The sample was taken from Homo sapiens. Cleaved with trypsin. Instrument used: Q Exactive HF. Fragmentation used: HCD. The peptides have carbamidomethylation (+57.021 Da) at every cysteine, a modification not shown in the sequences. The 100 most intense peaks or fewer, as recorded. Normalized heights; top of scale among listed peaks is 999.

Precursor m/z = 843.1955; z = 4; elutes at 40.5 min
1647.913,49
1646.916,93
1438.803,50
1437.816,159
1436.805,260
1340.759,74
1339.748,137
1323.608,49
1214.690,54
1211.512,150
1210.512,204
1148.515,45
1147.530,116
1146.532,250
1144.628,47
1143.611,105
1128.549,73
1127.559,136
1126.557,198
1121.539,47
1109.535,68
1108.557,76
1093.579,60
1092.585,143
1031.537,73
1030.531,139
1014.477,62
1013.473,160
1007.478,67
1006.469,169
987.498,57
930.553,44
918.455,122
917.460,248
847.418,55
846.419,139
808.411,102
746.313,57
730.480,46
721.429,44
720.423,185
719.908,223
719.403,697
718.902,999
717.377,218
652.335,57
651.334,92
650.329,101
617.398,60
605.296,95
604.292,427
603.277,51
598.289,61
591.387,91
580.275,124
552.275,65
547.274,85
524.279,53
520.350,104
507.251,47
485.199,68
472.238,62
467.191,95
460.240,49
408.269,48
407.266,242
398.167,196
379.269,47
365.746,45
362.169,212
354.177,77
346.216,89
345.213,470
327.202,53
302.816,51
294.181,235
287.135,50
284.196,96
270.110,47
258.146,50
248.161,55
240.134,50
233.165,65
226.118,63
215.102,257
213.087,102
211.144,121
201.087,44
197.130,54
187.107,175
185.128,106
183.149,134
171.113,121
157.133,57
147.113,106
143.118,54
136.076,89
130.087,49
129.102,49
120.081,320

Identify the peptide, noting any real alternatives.
VASVDMGPQQLPDGQSLPIPPVILAELGSDPTK
Posterior probability: 0.99

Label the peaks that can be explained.
  147.113 y1
  248.161 y2
  345.213 y3
  460.240 y4
  547.274 y5
  604.292 y6
  717.377 y7
  846.419 y8
  917.460 y9
  1030.531 y10
  1143.611 y11
  1339.748 y13
  1436.805 y14
  718.902 y14++
  1646.916 y16
  171.113 b2
  258.146 b3
  472.238 b5
  603.277 b6
  1013.473 b10
  1126.557 b11
  129.102 y1-H2O
  130.087 y1-NH3
  327.202 y3-H2O
  507.251 y10-NH3++
  240.134 b3-H2O
  1108.557 b11-H2O
  1109.535 b11-NH3
  143.118 a2
  157.133 int. LA-CO
  183.149 int. LP-CO
  185.128 int. LA
  187.107 int. SV
  197.130 int. PV
  201.087 int. AE
  211.144 int. LP
  213.087 int. PD
  215.102 int. VD
  226.118 int. PQ
  270.110 int. PDG
  294.181 int. PPV
  354.177 int. PQQ
  398.167 int. PDGQ
  407.266 int. IPPV
  485.199 int. PDGQS
  520.350 int. PPVIL
  591.387 int. PPVILA
  617.398 int. PIPPVI
  346.216 y3 isotope
  408.269 int. IPPV isotope
  605.296 y6 isotope
  719.403 y14++ isotope
  719.908 y14++ 2nd isotope
  847.418 y8 isotope
  918.455 y9 isotope
  1014.477 b10 isotope
  1031.537 y10 isotope
  1127.559 b11 isotope
  1340.759 y13 isotope
  1437.816 y14 isotope
  1647.913 y16 isotope